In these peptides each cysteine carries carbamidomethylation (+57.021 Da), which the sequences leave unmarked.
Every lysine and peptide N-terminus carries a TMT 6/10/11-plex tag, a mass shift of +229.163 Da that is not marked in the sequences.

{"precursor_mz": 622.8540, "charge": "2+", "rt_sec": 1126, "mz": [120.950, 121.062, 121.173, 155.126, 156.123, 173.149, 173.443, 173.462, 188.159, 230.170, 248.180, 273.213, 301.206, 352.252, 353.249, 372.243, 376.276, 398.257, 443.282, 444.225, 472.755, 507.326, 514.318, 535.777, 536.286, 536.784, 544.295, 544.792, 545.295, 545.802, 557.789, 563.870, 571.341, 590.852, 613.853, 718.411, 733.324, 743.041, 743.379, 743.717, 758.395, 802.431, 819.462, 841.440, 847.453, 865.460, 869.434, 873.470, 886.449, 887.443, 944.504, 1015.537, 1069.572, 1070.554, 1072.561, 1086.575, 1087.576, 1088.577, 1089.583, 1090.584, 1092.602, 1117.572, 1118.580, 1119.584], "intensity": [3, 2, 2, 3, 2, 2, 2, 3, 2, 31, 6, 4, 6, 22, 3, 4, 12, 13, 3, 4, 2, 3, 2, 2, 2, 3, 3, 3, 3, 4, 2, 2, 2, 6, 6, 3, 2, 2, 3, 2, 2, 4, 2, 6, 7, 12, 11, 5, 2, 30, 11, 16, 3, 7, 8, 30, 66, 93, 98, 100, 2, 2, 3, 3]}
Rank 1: AAAAGFEK + a sodium ion in place of a proton (+21.982 Da) (site open)
Match confidence: 40%
Annotation: 230.170 (cleaved tag), 273.213 (a1), 301.206 (b1), 372.243 (b2), 376.276 (y1), 443.282 (b3), 472.755 (y7++), 514.318 (b4), 571.341 (b5), 613.853 (parent-H2O++), 718.411 (b6), 802.431 (y5), 841.440 (a7), 869.434 (b7), 873.470 (y6), 944.504 (y7)

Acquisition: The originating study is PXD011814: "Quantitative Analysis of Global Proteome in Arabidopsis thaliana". Species: Arabidopsis thaliana. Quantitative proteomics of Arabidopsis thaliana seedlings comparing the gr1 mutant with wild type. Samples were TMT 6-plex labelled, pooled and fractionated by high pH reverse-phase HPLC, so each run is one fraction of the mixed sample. Liquid nitrogen grinding, urea lysis, TCA precipitation, trypsin digestion, TMT 6-plex labelling, high pH RP-HPLC into 18 fractions, nanoLC-MS/MS on Q Exactive with EASY-nLC 1000. Conditions of this sample: material: seedling. For digestion, trypsin was used. Spectra were acquired by HCD fragmentation; the instrument was Q Exactive.